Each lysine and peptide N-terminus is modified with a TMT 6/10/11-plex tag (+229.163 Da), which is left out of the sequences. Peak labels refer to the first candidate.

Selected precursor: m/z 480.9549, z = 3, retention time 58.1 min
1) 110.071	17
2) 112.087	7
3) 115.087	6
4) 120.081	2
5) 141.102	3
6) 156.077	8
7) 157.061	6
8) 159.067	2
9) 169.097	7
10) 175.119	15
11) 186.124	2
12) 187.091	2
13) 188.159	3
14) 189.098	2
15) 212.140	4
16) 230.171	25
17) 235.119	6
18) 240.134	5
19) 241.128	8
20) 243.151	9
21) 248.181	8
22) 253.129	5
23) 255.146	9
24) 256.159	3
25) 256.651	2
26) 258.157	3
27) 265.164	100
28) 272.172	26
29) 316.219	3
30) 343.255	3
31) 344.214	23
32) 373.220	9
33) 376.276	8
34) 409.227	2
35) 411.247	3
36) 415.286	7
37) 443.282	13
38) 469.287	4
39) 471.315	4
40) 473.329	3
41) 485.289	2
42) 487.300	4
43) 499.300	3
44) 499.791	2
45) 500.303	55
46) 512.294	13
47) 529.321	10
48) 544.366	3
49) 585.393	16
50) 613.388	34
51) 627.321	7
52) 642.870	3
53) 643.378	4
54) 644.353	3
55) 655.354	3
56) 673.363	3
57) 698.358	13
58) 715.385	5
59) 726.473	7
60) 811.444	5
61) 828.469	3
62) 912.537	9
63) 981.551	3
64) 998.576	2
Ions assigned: y_1 (175.119) | y_2 (272.172) | y_4 (529.321) | y_4^2+ (265.164) | y_5 (644.353) | y_6 (715.385) | y_7 (828.469) | y_9 (998.576) | y_9^2+ (499.791) | b_1 (344.214) | b_2 (443.282) | b_3 (500.303) | b_4 (613.388) | b_5 (726.473) | b_7 (912.537) | y_2-17 (255.146) | y_3-17 (411.247) | y_4-17 (512.294) | y_4-18^2+ (256.159) | y_4-17^2+ (256.651) | y_5-17 (627.321) | y_6-17 (698.358) | y_7-17 (811.444) | y_9-17 (981.551) | a_1 (316.219) | a_2 (415.286) | a_4 (585.393) | int TR (258.157) | Imm-R-17 (112.087) | whole tag (230.171)
First choice: NVGLLADTRPR
Confidence: confident, 99%
Close rivals: none close
Calculated monoisotopic mass: 1439.8412 Da
Precursor mass error: +1.2 ppm
Cleavages seen: 9 of 10
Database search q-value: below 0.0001
Source protein: Codanin-1 (CDAN1, Q8IWY9)
Position in protein: 1139-1149
Residues whose order the peaks leave open: T8-R9

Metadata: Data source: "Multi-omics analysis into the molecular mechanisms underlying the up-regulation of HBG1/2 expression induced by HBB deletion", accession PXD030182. Taxon: Homo sapiens. Recorded for this sample: strain: HUDEP2; material: cells; mixed conditions: wild type and HBB knockout. Proteolysis: trypsin. Fragmentation: HCD; instrument: LTQ Orbitrap.